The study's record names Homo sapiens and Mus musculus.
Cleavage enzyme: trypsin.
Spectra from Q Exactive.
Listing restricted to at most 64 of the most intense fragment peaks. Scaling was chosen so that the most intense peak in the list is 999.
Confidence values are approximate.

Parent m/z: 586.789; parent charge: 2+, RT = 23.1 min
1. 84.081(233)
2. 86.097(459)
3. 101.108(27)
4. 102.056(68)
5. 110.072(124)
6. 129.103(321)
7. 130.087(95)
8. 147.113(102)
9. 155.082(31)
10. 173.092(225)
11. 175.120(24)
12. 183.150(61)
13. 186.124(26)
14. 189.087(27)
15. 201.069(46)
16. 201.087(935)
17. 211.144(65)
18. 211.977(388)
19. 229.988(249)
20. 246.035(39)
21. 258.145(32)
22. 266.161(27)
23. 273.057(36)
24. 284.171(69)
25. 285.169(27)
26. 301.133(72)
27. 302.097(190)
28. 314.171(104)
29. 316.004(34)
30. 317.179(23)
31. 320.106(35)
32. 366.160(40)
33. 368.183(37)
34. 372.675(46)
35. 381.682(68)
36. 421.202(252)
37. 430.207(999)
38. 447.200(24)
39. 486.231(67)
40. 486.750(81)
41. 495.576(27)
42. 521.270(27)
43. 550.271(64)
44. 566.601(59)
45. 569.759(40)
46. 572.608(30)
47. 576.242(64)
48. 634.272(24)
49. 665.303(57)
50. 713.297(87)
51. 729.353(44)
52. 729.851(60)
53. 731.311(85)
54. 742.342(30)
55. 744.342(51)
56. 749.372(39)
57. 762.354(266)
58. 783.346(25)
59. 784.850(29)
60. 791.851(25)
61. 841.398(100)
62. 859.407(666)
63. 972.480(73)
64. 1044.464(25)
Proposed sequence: AELPPDHEHK 99%
Modified residues: none
Elemental formula: C51H77N15O17
Calculated monoisotopic mass: 1171.5622 Da
Backbone bonds with an ion: 7 of 9
Protein match: Synaptojanin-2 (SYNJ2, O15056)
Species: Homo sapiens
Measured neutral mass: 1171.563 Da
Residues whose order the peaks leave open: A1-E2, H7-E8
Labelled peaks: 430.207 [y7^2] | 201.087 [b2] | 859.407 [y7] | 86.097 [imm L/I] | 129.103 [y1-18] | 762.354 [y6] | 421.202 [y7-18^2] | 84.081 [imm K-17] | 173.092 [a2] | 110.072 [imm H] | 314.171 [b3] | 147.113 [y1] | 841.398 [y7-18] | 130.087 [y1-17] | 713.297 [int. PPDHEH] | 486.750 [y8^2] | 284.171 [y2] | 102.056 [imm E] | 381.682 [y6^2] | 211.144 [int. LP] | 550.271 [y4] | 576.242 [int. PPDHE] | 183.150 [int. LP-28] | 665.303 [y5] | 744.342 [y6-18] | 372.675 [y6-18^2] | 266.161 [y2-18] | 101.108 [imm K] | 447.200 [int. PPDH]